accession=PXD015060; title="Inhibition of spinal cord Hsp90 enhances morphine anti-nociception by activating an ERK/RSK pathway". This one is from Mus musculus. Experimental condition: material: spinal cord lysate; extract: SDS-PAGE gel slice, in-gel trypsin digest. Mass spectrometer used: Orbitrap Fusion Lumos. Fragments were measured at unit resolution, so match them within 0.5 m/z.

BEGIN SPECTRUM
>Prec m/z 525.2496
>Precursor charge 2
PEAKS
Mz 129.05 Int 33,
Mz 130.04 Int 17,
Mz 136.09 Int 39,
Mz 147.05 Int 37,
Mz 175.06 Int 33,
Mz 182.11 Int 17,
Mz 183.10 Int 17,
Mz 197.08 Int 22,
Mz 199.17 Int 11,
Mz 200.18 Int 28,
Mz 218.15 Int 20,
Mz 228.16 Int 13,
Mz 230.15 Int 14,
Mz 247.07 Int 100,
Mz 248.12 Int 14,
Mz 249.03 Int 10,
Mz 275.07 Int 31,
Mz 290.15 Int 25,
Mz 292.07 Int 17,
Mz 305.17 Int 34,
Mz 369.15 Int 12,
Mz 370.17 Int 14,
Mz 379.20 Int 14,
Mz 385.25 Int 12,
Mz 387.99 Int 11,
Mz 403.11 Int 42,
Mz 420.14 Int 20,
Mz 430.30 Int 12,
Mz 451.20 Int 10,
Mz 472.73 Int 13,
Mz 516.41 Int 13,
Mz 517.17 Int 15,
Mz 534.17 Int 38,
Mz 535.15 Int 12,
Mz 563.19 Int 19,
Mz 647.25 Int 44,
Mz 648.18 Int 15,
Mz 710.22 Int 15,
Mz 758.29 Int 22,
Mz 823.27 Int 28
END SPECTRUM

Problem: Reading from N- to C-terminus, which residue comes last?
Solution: K, that is, lysine.

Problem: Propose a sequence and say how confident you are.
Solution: (-18.01)-EYQLNDSAK [confident]

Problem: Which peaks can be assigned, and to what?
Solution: 129.05: y1-H2O; 136.09: Y immonium; 147.05: y1; 200.18: y2-H2O; 218.15: y2; 247.07: a2; 275.07: b2; 305.17: y3; 403.11: b3; 420.14: y4; 516.41: precursor-H2O²⁺; 534.17: y5; 535.15: y5 isotope; 647.25: y6; 648.18: y6 isotope; 758.29: y7-NH3

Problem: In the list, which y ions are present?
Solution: y1, y2, y3, y4, y5 and y6.